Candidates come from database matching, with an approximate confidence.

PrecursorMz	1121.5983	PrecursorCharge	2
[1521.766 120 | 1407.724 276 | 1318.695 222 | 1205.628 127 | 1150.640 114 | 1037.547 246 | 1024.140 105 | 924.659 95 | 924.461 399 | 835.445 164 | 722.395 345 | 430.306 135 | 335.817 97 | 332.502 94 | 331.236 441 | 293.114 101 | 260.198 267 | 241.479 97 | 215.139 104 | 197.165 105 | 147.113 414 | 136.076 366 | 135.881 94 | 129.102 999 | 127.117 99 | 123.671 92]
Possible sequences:
#1 KIETSYLEQLISDYEVAIK	99%
Elemental formula: C102H164N22O34
Bonds covered: 9 of 18
From protein: Deoxyguanosine kinase (dgk, P37530)
Taxon: Bacillus subtilis
Stretches of unproven order: K1-L7, E8-Q9, S12-D13, Y14-E15
Explained peaks: y1-18 129.10 | y3 331.24 | y1 147.11 | y8 924.46 | Y immonium 136.08 | y6 722.40 | y12 1407.72 | y2 260.20 | y9 1037.55 | b7 835.45 | y4 430.31 | b10 1205.63 | y10 1150.64 | internal YE 293.11

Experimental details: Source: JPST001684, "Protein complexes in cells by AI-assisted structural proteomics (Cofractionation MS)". The sample was prepared from Bacillus subtilis subsp. subtilis str. 168. The proteins underwent trypsin digestion. Measured on Q Exactive.